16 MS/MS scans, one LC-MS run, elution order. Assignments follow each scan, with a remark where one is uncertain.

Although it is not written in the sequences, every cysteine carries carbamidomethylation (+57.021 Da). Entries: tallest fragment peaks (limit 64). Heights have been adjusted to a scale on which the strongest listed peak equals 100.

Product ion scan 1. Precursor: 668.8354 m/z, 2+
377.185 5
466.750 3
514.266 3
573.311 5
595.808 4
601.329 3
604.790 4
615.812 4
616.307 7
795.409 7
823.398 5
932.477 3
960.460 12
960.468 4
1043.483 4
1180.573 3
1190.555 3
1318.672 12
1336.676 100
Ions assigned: 514.266 (y4); 1180.573 (y10); 573.311 (b5); 823.398 (b7); 960.468 (b8); 1190.555 (b10); 795.409 (a7); 932.477 (a8)
Ranking:
1) RGYPVYSHTEK 0.90
Mods: none; Precursor mass error: -0.7 ppm; Order not shown by the fragments: G2-V5, Y6-S7, T9-E10

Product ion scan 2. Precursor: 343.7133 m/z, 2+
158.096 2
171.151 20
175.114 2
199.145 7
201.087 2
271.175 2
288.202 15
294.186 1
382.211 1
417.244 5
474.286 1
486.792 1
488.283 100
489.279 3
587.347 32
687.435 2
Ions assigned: 488.283 (y5); 587.347 (y6); 199.145 (b2); 171.151 (a2)
Ranking:
1) VVGNGIK 0.85
Mods: none; Precursor mass error: -0.3 ppm; Order not shown by the fragments: G3-K7

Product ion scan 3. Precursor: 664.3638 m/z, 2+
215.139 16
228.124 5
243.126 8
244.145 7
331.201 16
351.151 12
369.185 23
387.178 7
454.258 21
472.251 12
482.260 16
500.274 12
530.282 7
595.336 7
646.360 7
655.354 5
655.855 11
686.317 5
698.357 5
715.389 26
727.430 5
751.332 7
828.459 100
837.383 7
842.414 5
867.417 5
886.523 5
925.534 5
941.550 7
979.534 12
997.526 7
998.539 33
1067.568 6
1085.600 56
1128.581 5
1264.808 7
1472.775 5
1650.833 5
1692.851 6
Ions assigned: 331.201 (y3); 715.389 (y7); 828.459 (y8); 941.550 (y9); 1085.600 (y11); 500.274 (b5); 997.526 (b10); 698.357 (y7-NH3); 1067.568 (y11-H2O); 369.185 (b4-H2O); 482.260 (b5-H2O); 595.336 (b6-H2O); 979.534 (b10-H2O); 215.139 (a2); 655.354 (precursor-H2O++); 655.855 (precursor-NH3++)
Ranking:
1) EISGIINAQASPK 0.90
Mods: none; Precursor mass error: -1.0 ppm; Order not shown by the fragments: E1-I2, S3-G4, N7-A10, S11-K13

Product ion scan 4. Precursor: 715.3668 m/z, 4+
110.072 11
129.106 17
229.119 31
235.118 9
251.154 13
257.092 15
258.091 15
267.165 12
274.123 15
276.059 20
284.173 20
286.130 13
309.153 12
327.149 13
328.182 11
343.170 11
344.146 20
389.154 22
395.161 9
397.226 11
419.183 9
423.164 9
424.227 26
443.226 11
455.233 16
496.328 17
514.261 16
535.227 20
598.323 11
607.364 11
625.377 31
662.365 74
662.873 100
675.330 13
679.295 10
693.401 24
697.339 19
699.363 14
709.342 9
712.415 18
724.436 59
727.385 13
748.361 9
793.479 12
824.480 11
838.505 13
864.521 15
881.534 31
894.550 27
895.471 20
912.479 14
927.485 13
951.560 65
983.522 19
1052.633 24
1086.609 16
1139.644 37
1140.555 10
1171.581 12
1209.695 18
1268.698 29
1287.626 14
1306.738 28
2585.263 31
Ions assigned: 284.173 (y2); 496.328 (y4); 625.377 (y5); 724.436 (y6); 894.550 (y8); 951.560 (y9); 1052.633 (y10); 1139.644 (y11); 1268.698 (y12); 274.123 (b2); 389.154 (b3); 607.364 (y5-H2O); 110.072 (immonium H)
Ranking:
1) ICDFSNASKPQTIQESTGGIVEVLHK 0.90
Mods: only the fixed ones; Precursor mass error: +3.5 ppm; Order not shown by the fragments: I1-C2, F4-Q14, G19-I20, V23-L24, H25-K26

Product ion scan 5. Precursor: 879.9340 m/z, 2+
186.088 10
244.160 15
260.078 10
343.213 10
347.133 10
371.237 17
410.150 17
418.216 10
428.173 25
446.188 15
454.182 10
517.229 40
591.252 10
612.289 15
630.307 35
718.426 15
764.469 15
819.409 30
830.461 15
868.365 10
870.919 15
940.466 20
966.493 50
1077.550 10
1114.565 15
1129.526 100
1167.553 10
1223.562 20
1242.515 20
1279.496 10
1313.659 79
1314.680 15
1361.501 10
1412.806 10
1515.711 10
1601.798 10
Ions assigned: 819.409 (y9); 966.493 (y10); 1313.659 (y13); 446.188 (b5); 517.229 (b6); 630.307 (b7); 1515.711 (b16); 428.173 (b5-H2O); 612.289 (b7-H2O); 1167.553 (b12-H2O); 870.919 (precursor-H2O++)
Ranking:
1) SGDSVAIYFTSGTTGAPK 0.90
Mods: none; Precursor mass error: +3.6 ppm; Order not shown by the fragments: S1-V5, T10-A16, P17-K18

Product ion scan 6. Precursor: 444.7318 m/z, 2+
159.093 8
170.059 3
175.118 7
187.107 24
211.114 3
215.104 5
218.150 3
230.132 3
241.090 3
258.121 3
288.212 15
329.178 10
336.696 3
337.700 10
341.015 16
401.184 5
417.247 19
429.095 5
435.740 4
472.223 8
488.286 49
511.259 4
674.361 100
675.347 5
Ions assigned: 175.118 (y1); 417.247 (y3); 488.286 (y4); 674.361 (y5); 215.104 (b2); 401.184 (b3); 472.223 (b4); 187.107 (a2); 159.093 (immonium W)
Ranking:
1) DVWAELR 0.99
Mods: none; Precursor mass error: -1.2 ppm; Order not shown by the fragments: D1-V2, E5-L6

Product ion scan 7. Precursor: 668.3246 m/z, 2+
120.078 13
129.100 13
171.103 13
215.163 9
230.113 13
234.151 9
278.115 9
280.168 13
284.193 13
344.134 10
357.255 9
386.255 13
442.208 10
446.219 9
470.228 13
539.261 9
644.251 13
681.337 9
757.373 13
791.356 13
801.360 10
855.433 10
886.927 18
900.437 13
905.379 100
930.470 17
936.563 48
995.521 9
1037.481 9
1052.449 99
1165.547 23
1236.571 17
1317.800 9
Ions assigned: 905.379 (y8); 1052.449 (y9); 1165.547 (y10); 1236.571 (y11); 284.193 (b3); 855.433 (b8); 120.078 (immonium F)
Ranking:
1) VALFGGFYSCSK 0.90
Mods: only the fixed ones; Precursor mass error: +1.3 ppm; Order not shown by the fragments: G5-Y8, S9-K12

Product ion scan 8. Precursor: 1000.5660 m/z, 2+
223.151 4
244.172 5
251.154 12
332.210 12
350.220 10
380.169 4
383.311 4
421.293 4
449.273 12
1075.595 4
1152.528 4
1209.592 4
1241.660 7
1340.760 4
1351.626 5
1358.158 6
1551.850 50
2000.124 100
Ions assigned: 1340.760 (y12); 1551.850 (y14); 251.154 (b2); 350.220 (b3); 332.210 (b3-H2O); 2000.124 (precursor)
Ranking:
1) HLVVPNVQTGQLEPLLSR 0.90
Mods: none; Precursor mass error: -2.0 ppm; Order not shown by the fragments: H1-L2, P5-N6, V7-R18

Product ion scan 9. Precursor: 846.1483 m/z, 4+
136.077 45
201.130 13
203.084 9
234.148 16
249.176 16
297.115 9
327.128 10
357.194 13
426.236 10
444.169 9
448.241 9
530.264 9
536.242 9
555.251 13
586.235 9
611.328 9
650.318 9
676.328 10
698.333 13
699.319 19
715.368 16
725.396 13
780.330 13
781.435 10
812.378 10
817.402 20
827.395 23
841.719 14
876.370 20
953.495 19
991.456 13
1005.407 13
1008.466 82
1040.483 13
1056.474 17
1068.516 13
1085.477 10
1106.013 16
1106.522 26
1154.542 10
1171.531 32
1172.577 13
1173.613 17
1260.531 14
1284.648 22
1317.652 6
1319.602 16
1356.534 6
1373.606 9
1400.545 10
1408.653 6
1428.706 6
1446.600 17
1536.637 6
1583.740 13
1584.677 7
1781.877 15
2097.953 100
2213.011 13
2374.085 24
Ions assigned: 234.148 (y2); 611.328 (y5); 725.396 (y6); 953.495 (y8); 1068.516 (y9); 1583.740 (y13); 2097.953 (y18); 1106.013 (y19++); 2374.085 (y20); 698.333 (b7); 1008.466 (b9); 1171.531 (b10); 1284.648 (b11); 1040.483 (y18-H2O++); 827.395 (b8-H2O); 991.456 (b9-NH3); 426.236 (int. PSIQ); 136.077 (immonium Y); 1106.522 (y19++ isotope)
Ranking:
1) SPSIQGQFYYISDNTPHQSYDDLNYTLSK 0.90
Mods: none; Precursor mass error: +5.0 ppm; Order not shown by the fragments: S1-Q7, F8-Y9, S12-P16, H17-Y20, D22-L23, Y25-L27, S28-K29

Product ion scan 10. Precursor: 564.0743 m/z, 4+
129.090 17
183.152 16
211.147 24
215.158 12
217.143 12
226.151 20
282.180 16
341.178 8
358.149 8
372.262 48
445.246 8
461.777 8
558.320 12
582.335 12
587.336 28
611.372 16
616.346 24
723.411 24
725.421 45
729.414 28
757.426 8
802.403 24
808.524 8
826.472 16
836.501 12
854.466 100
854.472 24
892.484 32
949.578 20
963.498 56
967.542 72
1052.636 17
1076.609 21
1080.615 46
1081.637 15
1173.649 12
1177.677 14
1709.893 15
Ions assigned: 372.262 (y3); 729.414 (y6); 892.484 (y7); 963.498 (y8); 1076.609 (y9); 1173.649 (y10); 587.336 (y10++); 611.372 (b5); 725.421 (b6); 854.466 (b7); 967.542 (b8); 1080.615 (b9); 1177.677 (b10); 1052.636 (a9); 282.180 (int. PLA); 445.246 (int. PLAY)
Ranking:
1) MLRPLNELLPLAYIEDPKK 0.99
Mods: none; Precursor mass error: +3.5 ppm; Order not shown by the fragments: M1-L5, I14-D16, P17-K19

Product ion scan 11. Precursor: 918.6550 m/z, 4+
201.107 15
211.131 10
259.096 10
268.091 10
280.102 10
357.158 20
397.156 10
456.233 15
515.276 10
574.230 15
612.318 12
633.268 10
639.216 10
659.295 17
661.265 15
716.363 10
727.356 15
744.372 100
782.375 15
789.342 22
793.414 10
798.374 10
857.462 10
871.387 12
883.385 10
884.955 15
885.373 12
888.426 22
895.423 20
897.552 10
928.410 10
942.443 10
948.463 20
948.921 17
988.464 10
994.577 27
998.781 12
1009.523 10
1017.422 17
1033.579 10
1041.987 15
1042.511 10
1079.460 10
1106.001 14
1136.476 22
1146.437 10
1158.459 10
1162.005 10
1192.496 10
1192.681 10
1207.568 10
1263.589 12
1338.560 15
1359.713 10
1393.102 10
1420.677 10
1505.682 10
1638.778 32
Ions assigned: 744.372 (y6); 857.462 (y7); 1638.778 (y14); 948.463 (y16++); 1106.001 (y18++); 661.265 (b6); 1017.422 (b9); 727.356 (y6-NH3); 1420.677 (y12-H2O); 1162.005 (y19-NH3++); 633.268 (a6)
Ranking:
1) DSTEDLQVEEDAEEWQEAEESVEHIPFSHTR 0.60

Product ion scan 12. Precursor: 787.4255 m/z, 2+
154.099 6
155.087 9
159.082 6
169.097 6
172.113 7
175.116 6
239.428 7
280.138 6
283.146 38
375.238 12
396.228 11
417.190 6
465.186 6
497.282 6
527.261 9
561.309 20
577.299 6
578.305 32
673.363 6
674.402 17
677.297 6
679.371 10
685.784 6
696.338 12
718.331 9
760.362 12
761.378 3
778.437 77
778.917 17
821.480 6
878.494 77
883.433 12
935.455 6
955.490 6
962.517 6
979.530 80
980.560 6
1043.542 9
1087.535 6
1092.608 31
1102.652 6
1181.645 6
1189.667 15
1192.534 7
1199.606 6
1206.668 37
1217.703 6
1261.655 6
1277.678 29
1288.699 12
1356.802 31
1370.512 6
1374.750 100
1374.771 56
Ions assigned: 175.116 (y1); 375.238 (y3); 561.309 (y4); 674.402 (y5); 821.480 (y6); 878.494 (y7); 979.530 (y8); 1092.608 (y9); 1206.668 (y10); 1277.678 (y11); 1374.750 (y12); 1199.606 (b11); 962.517 (y8-NH3); 679.371 (y12-NH3++); 577.299 (b6-H2O); 578.305 (b6-NH3); 883.433 (b9-NH3); 778.437 (precursor-H2O++); 778.917 (precursor-NH3++); 169.097 (int. AP)
Ranking:
1) QAPANLTGFLWSLR 0.99
Mods: none; Precursor mass error: -3.1 ppm; Order not shown by the fragments: Q1-A2, S12-L13

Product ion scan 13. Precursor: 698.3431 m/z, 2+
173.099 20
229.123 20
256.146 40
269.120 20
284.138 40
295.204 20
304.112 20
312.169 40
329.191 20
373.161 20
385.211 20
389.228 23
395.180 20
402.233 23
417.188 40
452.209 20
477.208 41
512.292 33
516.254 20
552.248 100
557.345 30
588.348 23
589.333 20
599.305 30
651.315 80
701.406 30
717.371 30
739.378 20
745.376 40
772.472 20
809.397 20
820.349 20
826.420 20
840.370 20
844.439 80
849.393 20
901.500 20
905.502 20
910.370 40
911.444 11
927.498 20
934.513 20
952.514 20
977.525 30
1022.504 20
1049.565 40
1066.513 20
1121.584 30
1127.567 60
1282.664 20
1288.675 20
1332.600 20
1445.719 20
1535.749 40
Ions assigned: 552.248 (y4); 651.315 (y5); 304.112 (b3); 745.376 (b7); 844.439 (b8); 1127.567 (b10); 599.305 (b6-H2O); 826.420 (b8-H2O)
Ranking:
1) STDISLQVPWSY 0.90
Mods: none; Precursor mass error: -0.1 ppm; Order not shown by the fragments: S1-D3, I4-Q7, P9-W10, S11-Y12

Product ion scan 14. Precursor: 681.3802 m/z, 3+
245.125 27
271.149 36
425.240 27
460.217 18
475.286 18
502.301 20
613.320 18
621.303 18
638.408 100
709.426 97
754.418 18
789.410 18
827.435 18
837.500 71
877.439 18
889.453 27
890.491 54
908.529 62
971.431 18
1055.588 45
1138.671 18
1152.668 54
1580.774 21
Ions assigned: 638.408 (y6); 709.426 (y7); 837.500 (y8); 908.529 (y9); 1055.588 (y10); 1152.668 (y11); 460.217 (b4); 890.491 (b8)
Ranking:
1) M(ox)VNVFLGIPFAQAPVGPLR 0.90
Mods: oxidation on M1; Precursor mass error: +0.2 ppm; Order not shown by the fragments: M1-V4, F5-I8, P14-R19

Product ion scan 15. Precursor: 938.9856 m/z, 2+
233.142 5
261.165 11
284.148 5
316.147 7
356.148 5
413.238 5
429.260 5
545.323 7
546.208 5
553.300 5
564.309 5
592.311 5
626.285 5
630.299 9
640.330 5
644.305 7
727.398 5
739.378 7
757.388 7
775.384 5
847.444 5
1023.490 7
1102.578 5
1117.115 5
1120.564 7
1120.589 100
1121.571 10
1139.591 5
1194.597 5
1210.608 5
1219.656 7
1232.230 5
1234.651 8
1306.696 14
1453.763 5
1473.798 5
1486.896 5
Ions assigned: 1120.589 (y10); 1219.656 (y11); 1306.696 (y12); 1453.763 (y13); 261.165 (b2); 757.388 (b6); 1102.578 (y10-H2O); 640.330 (b5-H2O); 739.378 (b6-H2O)
Ranking:
1) IFYFSVPPFAYADIAR 0.90
Mods: none; Precursor mass error: +0.4 ppm; Order not shown by the fragments: I1-F2, P7-R16

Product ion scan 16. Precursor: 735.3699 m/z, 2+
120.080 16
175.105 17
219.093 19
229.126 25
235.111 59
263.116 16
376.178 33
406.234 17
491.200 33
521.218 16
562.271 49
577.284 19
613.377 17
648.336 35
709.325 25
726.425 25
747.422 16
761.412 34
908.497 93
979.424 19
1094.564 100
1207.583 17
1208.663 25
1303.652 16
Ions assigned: 648.336 (y5); 908.497 (y7); 1094.564 (y9); 709.325 (b6); 235.111 (a2); 120.080 (immonium F)
Ranking:
1) DFIDAFLIEMQK 0.90
Mods: none; Precursor mass error: -1.3 ppm; Order not shown by the fragments: D1-I3, D4-A5, I8-K12

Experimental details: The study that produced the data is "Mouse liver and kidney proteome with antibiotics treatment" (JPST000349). This sample is of Mus musculus origin. The proteins had been digested by trypsin. Mass spectrometer: TripleTOF 5600.